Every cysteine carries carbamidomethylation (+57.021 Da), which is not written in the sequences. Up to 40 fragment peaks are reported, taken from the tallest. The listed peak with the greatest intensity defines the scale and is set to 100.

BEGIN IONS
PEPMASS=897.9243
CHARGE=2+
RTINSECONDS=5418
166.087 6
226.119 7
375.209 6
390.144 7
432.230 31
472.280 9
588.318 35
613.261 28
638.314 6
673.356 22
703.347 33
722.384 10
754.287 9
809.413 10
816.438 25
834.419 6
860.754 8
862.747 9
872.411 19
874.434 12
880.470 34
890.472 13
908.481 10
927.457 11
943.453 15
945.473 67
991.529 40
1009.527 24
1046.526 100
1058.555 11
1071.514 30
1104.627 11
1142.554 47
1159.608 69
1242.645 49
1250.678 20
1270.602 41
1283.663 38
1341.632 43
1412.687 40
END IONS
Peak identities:
375.209,y3 +PMK
432.230,y4 +G
588.318,y6 +GV
703.347,y7 +D
816.438,y8 +I
945.473,y9 +E
1046.526,y10 +T
1159.608,y11 +L
927.457,y9-H2O
1242.645,y12-CH4SO
390.144,int(M[+15.9949]NQ)
Sequence: VM[+15.9949]NQM[+15.9949]LTEIDGVGPMK
Match probability: 0.99
Runners-up: none
Mods: oxidation on M2 and oxidation on M5 | Elemental formula: C74H127N19O26S3 | Calculated mass: 1793.8362 Da | Precursor mass error: -1.2 ppm | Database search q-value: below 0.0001
Apparently also in the isolation window: ASPQAAQAQASFWYNR [z=2] - y6 872.411, y7 943.453, y10 1270.602, y11 1341.632

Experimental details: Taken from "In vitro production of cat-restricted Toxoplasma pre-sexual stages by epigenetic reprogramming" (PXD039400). The study covers Homo sapiens and Toxoplasma gondii RH. Experimental condition: strain: RH AP2XII-1 mAID / AP2XI-2 mAID; material: infected human foreskin fibroblast cells; genotype: AP2XII-1 and AP2XI-2 conditional double knockdown (auxin-inducible degron); treatment: indole-3-acetic acid (AP2 depletion); time: 48 h; medium: DMEM with 10% fetal bovine serum. The sample was digested using trypsin. Acquired on Q Exactive HF.